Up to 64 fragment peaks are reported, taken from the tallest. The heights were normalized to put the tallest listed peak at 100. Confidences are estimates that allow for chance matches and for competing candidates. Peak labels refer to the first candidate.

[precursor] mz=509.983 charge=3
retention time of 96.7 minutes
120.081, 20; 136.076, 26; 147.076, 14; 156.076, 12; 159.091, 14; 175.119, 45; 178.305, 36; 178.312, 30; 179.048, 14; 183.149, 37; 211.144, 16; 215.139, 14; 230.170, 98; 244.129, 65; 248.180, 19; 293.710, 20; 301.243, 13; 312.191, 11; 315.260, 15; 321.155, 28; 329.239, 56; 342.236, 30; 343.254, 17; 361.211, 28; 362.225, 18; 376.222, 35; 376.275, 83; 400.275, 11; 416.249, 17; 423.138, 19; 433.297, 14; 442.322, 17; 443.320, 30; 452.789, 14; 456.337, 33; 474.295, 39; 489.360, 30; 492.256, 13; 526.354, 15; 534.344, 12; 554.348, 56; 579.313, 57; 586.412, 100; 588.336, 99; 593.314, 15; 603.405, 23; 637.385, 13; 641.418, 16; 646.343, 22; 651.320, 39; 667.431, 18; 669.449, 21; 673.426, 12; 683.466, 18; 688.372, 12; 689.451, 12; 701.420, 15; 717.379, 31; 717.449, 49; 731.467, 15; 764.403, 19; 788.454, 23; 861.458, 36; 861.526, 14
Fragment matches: 376.275 = y1 +K(+229.16), 489.360 = y2 +L, 586.412 = y3 +P, 293.710 = y3^2+, 683.466 = y4 +P, 342.236 = y4^2+, 361.211 = b1 +(+229.16)-M, 474.295 = b2 +L, 588.336 = b3 +N, 701.420 = b4 +I, 788.454 = b5 +S, 673.426 = a4, 230.170 = cleaved tag
Ranked matches:
* (+229.16)-MLNISGPPLK(+229.16): 0.99
Mods: a TMT 6/10/11-plex tag on the N-terminus and a TMT 6/10/11-plex tag on K10 | Share of listed intensity explained: 33% | Cleavages seen: 9 of 9 | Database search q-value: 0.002 | Observed mass: 1526.927 Da

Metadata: organism=Mus musculus. Digested with trypsin. Peptides were fragmented with HCD and the spectra were recorded on Orbitrap Fusion Lumos.